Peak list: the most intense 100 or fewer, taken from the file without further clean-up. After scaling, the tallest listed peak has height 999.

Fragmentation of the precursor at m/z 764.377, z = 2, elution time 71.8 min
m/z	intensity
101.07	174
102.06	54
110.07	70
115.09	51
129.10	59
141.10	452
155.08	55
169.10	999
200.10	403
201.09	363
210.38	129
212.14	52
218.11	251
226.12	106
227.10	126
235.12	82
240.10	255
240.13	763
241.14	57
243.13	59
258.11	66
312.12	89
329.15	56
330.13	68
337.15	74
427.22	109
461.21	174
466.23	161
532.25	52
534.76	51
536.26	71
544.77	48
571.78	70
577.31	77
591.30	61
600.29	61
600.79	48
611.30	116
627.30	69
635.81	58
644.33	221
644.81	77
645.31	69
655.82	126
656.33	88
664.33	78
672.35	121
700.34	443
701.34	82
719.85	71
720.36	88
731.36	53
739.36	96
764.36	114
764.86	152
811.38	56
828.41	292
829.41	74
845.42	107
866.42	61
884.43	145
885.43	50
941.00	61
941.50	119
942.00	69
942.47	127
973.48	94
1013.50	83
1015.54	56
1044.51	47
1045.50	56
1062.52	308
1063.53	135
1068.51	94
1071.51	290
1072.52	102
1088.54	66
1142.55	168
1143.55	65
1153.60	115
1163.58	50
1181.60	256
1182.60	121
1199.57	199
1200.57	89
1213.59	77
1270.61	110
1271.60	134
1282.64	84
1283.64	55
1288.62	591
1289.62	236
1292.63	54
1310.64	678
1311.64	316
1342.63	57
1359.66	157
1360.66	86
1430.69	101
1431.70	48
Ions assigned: 218.11 = y2; 644.33 = y6; 731.36 = y7; 828.41 = y8; 1062.52 = y10; 1288.62 = y12; 644.81 = y12²⁺; 1359.66 = y13; 1430.69 = y14; 169.10 = b2; 240.13 = b3; 466.23 = b5; 700.34 = b7; 884.43 = b9; 1068.51 = b11; 534.76 = b11²⁺; 1181.60 = b12; 591.30 = b12²⁺; 1310.64 = b13; 655.82 = b13²⁺; 719.85 = b14²⁺; 200.10 = y2-H2O; 201.09 = y2-NH3; 329.15 = y3-H2O; 330.13 = y3-NH3; 627.30 = y6-NH3; 811.38 = y8-NH3; 1044.51 = y10-H2O; 1045.50 = y10-NH3; 1270.61 = y12-H2O; 1271.60 = y12-NH3; 635.81 = y12-H2O²⁺; 1342.63 = y13-NH3; 866.42 = b9-H2O; 1163.58 = b12-H2O; 1292.63 = b13-H2O; 141.10 = a2; 212.14 = a3; 672.35 = a7; 1153.60 = a12; 1282.64 = a13; 227.10 = PE internal; 235.12 = PH internal; 240.10 = EQ-H2O internal; 243.13 = LE internal; 258.11 = EQ internal; 427.22 = PSLE internal; 461.21 = PEPH internal; 611.30 = PSPSLE internal; 101.07 = immonium Q; 102.06 = immonium E; 110.07 = immonium H; 241.14 = b3 13C; 656.33 = b13²⁺ 13C; 701.34 = b7 13C; 720.36 = b14²⁺ 13C; 829.41 = y8 13C; 885.43 = b9 13C; 1063.53 = y10 13C; 1182.60 = b12 13C; 1283.64 = a13 13C; 1289.62 = y12 13C; 1311.64 = b13 13C; 1360.66 = y13 13C; 1431.70 = y14 13C
Suggested sequence: PAAPEPHPSPSLEQA, almost certain, 99%
Modified residues: none; Molecular formula: C67H102N18O23; Calculated monoisotopic mass: 1526.7365 Da; Backbone bonds with an ion: 11 of 14; Protein: Proline-rich protein 27 (PRR27, Q6MZM9); Residues: 203-217; Order taken from the database: P4-E5, P6-H7, P10-S11

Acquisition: The material is from Homo sapiens. Sample details: material: stimulated saliva; extract: LysC and trypsin digest; method: nano-LC C18 reversed phase, Q Exactive HF, top12 DDA HCD. Which fragmentation method? HCD.